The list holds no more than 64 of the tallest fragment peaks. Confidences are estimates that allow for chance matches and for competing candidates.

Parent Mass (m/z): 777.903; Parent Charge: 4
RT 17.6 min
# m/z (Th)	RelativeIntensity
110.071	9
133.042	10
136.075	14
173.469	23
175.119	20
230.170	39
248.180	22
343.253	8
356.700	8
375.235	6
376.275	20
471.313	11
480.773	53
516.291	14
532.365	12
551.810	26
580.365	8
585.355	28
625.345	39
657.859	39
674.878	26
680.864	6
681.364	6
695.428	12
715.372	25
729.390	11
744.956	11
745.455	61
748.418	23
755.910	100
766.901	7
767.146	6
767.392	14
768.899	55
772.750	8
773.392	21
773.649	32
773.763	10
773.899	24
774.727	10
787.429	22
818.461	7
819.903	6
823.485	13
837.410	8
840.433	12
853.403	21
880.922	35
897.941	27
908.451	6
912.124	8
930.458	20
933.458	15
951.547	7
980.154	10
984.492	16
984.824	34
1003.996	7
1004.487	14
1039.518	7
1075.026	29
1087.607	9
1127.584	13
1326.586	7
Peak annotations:
- y1, 175.12
- y3, 375.24
- y7, 787.43
- y13^2, 657.86
- y14^2, 715.37
- y16^2, 837.41
- y17^2, 880.92
- y18^2, 930.46
- y19^2, 1004.00
- y20^2, 1039.52
- y21^2, 1075.03
- b4^2, 480.77
- b5^2, 516.29
- b6^2, 551.81
- b7^2, 625.35
- b8^2, 674.88
- b11^2, 840.43
- b12^2, 897.94
- b13^2, 933.46
- b18^3, 774.73
- b22^3, 912.12
- y11-17, 1127.58
- p-18^4, 773.39
- p-17^4, 773.65
- whole tag, 230.17
- p-17^4 isotope, 773.90
ID: [+229.1629]-EK[+229.1629]EDAAFVSEDDAVSGGRPSVETVR
Estimated confidence: very high, 98%
Mods: a TMT 6/10/11-plex tag on the N-terminus and a TMT 6/10/11-plex tag on K2
Chemical formula: C126[13C]8H216N34[15N]2O48
Monoisotopic mass: 3107.5777 Da
Cleavages seen: 12 of 24
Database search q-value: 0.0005
Organism: Chaetomium thermophilum
Precursor neutral mass: 3107.583 Da

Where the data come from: Sample origin: Thermochaetoides thermophila. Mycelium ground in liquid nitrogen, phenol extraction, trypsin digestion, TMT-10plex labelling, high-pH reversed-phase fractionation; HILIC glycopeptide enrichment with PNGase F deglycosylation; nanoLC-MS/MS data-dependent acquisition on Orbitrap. Experimental condition: strain: CGMCC 3.17990; material: mycelium; medium: CCM medium; time: 3 days growth; temperature: 30, 50 and 55 °C mixed in one TMT set; fraction: 2. Proteins were proteolysed with trypsin. Mass spectrometer: Q Exactive Plus. Fragmentation method: HCD.